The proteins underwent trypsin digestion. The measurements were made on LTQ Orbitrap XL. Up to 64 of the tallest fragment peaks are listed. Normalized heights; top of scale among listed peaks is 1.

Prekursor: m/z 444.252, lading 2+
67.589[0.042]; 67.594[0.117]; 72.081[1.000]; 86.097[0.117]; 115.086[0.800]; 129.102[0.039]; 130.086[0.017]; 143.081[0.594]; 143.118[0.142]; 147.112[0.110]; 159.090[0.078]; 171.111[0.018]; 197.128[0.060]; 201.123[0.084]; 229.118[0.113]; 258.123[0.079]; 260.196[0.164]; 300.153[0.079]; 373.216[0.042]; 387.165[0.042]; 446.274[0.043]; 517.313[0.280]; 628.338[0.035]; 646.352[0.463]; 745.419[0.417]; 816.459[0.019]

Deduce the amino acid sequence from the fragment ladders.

The precursor has m/z 444.252 and charge 2+, which gives a neutral mass of 886.489 Da.

Beginning at water plus a proton (19.018), read the y ions from the C-terminus:
y1 147.112: +128.094 = K
y2 260.196: +113.084 = L/I
y3 446.274: +186.078 = W
y4 517.313: +71.039 = A
y5 646.352: +129.039 = E
y6 745.419: +99.067 = V
y7 816.459: +71.040 = A
Remaining mass between the last y ion and MH+: 71.04 = A

AAVEAWLK, calculated mass 886.491 Da, is the peptide that was matched. Note that the steps do not separate L from I.

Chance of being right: 99%
Fragment annotation: imm V (72.081), a2 (115.086), b2 (143.081), y5 (646.352), y6 (745.419), y4 (517.313), y2 (260.196), int(AV-28) (143.118), imm L/I (86.097), int(VE) (229.118), y1 (147.112), int(VE-28) (201.123), int(AVE) (300.153), int(AW) (258.123), imm W (159.090), y3 (446.274), int(EAW) (387.165), y6^2 (373.216), y1-18 (129.102), y5-18 (628.338), y7 (816.459), int(AV) (171.111), y1-17 (130.086)